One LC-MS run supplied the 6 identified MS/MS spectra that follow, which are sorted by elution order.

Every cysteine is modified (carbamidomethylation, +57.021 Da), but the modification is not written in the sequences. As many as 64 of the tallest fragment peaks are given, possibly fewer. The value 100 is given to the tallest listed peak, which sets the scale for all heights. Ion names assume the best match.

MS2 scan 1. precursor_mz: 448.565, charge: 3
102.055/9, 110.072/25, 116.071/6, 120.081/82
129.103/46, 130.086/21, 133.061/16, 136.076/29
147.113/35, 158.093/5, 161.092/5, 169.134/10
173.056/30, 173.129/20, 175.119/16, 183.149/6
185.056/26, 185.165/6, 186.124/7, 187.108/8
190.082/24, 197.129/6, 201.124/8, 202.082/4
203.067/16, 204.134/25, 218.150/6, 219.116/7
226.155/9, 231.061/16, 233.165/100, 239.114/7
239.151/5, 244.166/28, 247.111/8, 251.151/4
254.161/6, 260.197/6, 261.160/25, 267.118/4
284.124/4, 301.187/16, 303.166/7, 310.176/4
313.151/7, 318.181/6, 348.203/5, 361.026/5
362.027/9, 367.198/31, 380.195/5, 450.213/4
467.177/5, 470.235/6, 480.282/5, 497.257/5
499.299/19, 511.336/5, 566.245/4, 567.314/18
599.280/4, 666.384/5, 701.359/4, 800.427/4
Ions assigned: 102.055 = Imm-E | 129.103 = y1-H2O | 130.086 = y1-NH3 | 147.113 = y1 | 254.161 = b2 | 260.197 = y2 | 470.235 = b4 | 599.280 = b5
Best candidate: RPSEEELQDLK
Confidence in the match: 90%
Next best: none close
Precursor neutral mass: 1342.673 Da

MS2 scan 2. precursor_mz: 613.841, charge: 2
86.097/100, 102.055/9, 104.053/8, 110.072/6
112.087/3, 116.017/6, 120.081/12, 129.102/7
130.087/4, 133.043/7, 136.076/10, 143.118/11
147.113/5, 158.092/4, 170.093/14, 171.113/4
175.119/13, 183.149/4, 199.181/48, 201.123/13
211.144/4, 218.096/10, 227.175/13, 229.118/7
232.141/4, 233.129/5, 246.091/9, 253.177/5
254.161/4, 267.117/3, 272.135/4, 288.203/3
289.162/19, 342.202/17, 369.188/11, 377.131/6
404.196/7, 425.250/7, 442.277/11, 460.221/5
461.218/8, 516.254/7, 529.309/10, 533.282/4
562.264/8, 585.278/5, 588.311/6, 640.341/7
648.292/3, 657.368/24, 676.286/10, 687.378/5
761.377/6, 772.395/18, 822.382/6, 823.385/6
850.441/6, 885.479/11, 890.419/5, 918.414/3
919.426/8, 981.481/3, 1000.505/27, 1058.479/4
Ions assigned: 86.097 = Imm-L/I | 112.087 = Imm-R-NH3 | 143.118 = int(IG-CO) | 158.092 = y1-NH3 | 171.113 = int(IG) | 175.119 = y1 | 183.149 = int(PI-CO) | 199.181 = a2 | 201.123 = int(ID-CO) | 211.144 = int(PI) | 227.175 = b2 | 229.118 = int(ID) | 232.141 = y2 | 342.202 = b3 | 425.250 = y4-NH3 | 442.277 = y4 | 529.309 = y5 | 640.341 = y6-NH3 | 657.368 = y6 | 772.395 = y7 | 885.479 = y8 | 1000.505 = y9
Best candidate: IIDIDQSPIGR
Confidence in the match: 99%
Next best: none close
Precursor neutral mass: 1225.667 Da
Looks chimeric with: NMMYVLADNR [z=2] - 246.091 = b2 | 289.162 = y2 | 377.131 = b3 | 588.311 = y5 | 687.378 = y6 | 823.385 = b7 | 850.441 = y7 | 981.481 = y8

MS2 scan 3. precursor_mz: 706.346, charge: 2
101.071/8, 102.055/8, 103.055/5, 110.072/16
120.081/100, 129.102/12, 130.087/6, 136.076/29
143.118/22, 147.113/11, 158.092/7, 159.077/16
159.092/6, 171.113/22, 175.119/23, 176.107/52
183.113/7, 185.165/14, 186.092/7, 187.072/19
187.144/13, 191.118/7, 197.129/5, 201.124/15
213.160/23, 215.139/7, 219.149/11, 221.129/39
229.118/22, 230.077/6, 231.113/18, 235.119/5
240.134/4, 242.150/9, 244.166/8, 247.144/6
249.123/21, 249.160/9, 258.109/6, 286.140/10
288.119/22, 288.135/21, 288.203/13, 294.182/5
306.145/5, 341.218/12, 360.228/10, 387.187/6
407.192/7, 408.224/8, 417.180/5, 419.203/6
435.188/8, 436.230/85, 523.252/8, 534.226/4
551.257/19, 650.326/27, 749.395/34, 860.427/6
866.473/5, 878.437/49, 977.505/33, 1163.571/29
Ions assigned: 102.055 = Imm-E | 120.081 = Imm-F | 158.092 = y1-NH3 | 159.077 = int(TG) | 175.119 = y1 | 187.072 = int(GE) | 201.124 = int(EV-CO) | 221.129 = a2 | 229.118 = int(EV) | 230.077 = int(DGG) | 231.113 = b2-H2O | 249.123 = b2 | 286.140 = int(GEV) | 288.119 = int(TGE) | 288.135 = b3-H2O | 306.145 = b3 | 387.187 = int(TGEV) | 407.192 = a4 | 417.180 = b4-H2O | 419.203 = y4-NH3 | 435.188 = b4 | 436.230 = y4 | 534.226 = y5-NH3 | 551.257 = y5 | 650.326 = y6 | 749.395 = y7 | 860.427 = y8-H2O | 878.437 = y8 | 977.505 = y9 | 1163.571 = y11
Best candidate: FTGEVEVVDGGFR
Confidence in the match: 99%
Next best: none close
Precursor neutral mass: 1410.677 Da

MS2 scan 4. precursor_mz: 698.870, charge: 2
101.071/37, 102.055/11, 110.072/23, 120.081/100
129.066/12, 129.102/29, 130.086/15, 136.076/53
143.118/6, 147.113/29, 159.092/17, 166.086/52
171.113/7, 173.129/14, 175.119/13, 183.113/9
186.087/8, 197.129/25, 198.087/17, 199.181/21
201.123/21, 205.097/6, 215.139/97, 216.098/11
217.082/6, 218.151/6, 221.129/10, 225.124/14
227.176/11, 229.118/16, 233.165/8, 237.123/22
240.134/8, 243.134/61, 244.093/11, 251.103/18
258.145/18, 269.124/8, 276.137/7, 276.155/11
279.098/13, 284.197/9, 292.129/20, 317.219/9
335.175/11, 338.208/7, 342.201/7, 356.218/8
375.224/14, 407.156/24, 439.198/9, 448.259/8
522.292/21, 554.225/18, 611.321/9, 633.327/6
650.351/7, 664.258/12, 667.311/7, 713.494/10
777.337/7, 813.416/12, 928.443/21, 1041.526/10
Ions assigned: 101.071 = Imm-Q | 102.055 = a1 | 120.081 = Imm-F | 129.102 = y1-H2O | 130.086 = y1-NH3 | 136.076 = Imm-Y | 147.113 = y1 | 199.181 = int(LL-CO) | 201.123 = int(LD-CO) | 215.139 = a2 | 225.124 = b2-H2O | 227.176 = int(LL) | 229.118 = int(LD) | 243.134 = b2 | 251.103 = int(DY-CO) | 258.145 = y2-H2O | 276.137 = int(QF) | 276.155 = y2 | 279.098 = int(DY) | 292.129 = int(YQ) | 338.208 = b3-H2O | 342.201 = int(LLD) | 356.218 = b3 | 375.224 = y3 | 407.156 = int(DYQ) | 439.198 = int(YQF) | 522.292 = y4 | 554.225 = int(DYQF) | 633.327 = y5-NH3 | 650.351 = y5 | 813.416 = y6 | 928.443 = y7 | 1041.526 = y8
Best candidate: ELLLDYQFVEK
Confidence in the match: 99%
Next best: none close
Precursor neutral mass: 1395.725 Da

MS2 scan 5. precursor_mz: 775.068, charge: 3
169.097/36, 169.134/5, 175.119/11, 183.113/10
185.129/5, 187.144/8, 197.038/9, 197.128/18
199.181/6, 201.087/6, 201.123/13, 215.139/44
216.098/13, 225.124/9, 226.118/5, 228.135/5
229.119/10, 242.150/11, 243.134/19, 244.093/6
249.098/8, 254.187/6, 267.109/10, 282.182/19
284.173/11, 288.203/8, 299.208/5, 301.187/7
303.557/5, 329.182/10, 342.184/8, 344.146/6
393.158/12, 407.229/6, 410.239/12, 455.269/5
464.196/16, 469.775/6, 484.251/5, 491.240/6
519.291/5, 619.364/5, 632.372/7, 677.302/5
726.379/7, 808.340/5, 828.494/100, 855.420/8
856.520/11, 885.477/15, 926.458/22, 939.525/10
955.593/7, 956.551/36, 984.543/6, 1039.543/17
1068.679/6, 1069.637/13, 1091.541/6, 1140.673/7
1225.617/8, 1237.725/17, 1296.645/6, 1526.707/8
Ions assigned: 215.139 = a2 | 216.098 = int(SAG) | 225.124 = b2-H2O | 242.150 = int(AGI) | 243.134 = b2 | 284.173 = y2 | 329.182 = int(LSAG) | 344.146 = int(IDD) | 484.251 = y4 | 726.379 = y6 | 855.420 = y7 | 926.458 = y8 | 1039.543 = y9 | 1225.617 = y10 | 1526.707 = y13
Best candidate: ELLSAGIIDDAWLAEIEAEHK
Confidence in the match: 99%
Next best: none close
Precursor neutral mass: 2322.182 Da

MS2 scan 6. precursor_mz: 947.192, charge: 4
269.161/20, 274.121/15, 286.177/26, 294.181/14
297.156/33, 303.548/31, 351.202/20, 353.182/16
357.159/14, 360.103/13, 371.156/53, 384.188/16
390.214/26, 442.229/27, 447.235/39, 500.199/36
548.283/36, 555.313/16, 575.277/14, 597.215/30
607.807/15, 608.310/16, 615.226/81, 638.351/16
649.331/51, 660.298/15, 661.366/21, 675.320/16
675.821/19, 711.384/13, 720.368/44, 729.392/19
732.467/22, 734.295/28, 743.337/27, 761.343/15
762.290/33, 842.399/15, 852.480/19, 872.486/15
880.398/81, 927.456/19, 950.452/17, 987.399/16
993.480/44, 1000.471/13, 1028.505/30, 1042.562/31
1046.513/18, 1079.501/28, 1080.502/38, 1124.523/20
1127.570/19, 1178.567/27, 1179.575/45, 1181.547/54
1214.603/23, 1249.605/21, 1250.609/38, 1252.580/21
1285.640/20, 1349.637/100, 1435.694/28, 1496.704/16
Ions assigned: 274.121 = int(CL) | 286.177 = b3 | 297.156 = int(PAQ) | 357.159 = int(PAGM) | 360.103 = int(DED) | 371.156 = int(PSAD) | 390.214 = y3 | 447.235 = y4 | 500.199 = int(PSADE) | 548.283 = y5 | 615.226 = int(PSADED) | 649.331 = y6 | 660.298 = int(PAQFSE) | 675.320 = y13++ | 675.821 = y13++ isotope | 711.384 = b7-H2O | 720.368 = y7 | 729.392 = b7 | 880.398 = y8 | 927.456 = b9-H2O | 993.480 = y9 | 1028.505 = b10-H2O | 1046.513 = b10 | 1124.523 = y10 | 1127.570 = b11-H2O | 1181.547 = y11 | 1214.603 = b12-H2O | 1252.580 = y12 | 1285.640 = b13-H2O | 1349.637 = y13 | 1496.704 = y14
Best candidate: LATPAQFSETVSAVCLPSADEDFPAGMLCATTGWGK
Confidence in the match: 90%
Next best: none close
Precursor neutral mass: 3784.739 Da
Looks chimeric with: SLEEGQAVEFEVVEGDR [z=2] - 575.277 = y5 | 950.452 = y8 | 1079.501 = y9 | 1178.567 = y10 | 1249.605 = y11

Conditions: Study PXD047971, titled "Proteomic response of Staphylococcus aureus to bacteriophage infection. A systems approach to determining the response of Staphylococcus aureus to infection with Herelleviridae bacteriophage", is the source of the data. In terms of species, the sample is from Staphylococcus aureus. The study asks how a phage-resistant clinical Staphylococcus aureus strain of sequence type 239 responds to infection with a Herelleviridae phage. Exponential cultures were either infected with phage vB_SauM-515A1 at MOI 10 or left uninfected for 30 min, in three biological replicates, and analysed by proteomics alongside transcriptomics. Conditions of this sample: strain: SA191REV (sequence type 239); material: cells; medium: LB. Protease used: trypsin. Mass spectrometer used: Q Exactive HF.